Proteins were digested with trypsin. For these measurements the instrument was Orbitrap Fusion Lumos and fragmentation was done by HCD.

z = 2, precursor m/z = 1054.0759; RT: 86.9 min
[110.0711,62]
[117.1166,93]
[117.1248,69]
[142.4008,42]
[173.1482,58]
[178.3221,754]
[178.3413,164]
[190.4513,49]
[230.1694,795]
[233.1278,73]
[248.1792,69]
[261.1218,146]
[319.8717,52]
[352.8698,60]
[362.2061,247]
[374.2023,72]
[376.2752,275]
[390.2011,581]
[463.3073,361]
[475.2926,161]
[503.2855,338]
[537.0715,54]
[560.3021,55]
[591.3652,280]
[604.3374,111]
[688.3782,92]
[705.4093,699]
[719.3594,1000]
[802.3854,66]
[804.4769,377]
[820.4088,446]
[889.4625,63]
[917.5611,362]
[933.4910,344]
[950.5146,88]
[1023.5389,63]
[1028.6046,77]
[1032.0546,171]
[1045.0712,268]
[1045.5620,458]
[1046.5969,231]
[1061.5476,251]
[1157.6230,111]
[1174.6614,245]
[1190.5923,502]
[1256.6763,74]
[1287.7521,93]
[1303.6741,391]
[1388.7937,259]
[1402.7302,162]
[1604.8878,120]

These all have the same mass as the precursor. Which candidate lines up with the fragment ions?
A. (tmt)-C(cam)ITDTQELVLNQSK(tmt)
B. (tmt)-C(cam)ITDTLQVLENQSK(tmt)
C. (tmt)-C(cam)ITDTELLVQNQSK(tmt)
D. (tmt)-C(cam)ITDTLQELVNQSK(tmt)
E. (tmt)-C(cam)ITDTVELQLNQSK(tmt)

D.

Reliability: 99%
Assignments: 376.2752: y1 +K(tmt); 463.3073: y2 +S; 591.3652: y3 +Q; 705.4093: y4 +N; 804.4769: y5 +V; 917.5611: y6 +L; 1046.5969: y7 +E; 1174.6614: y8 +Q; 1287.7521: y9 +L; 1388.7937: y10 +T; 390.2011: b1 +(tmt)-C(cam); 503.2855: b2 +I; 604.3374: b3 +T; 719.3594: b4 +D; 820.4088: b5 +T; 933.4910: b6 +L; 1061.5476: b7 +Q; 1190.5923: b8 +E; 1303.6741: b9 +L; 688.3782: y4-NH3; 362.2061: a1; 475.2926: a2; 1045.0712: precursor-H2O²⁺; 1045.5620: precursor-NH3²⁺; 230.1694: intact tag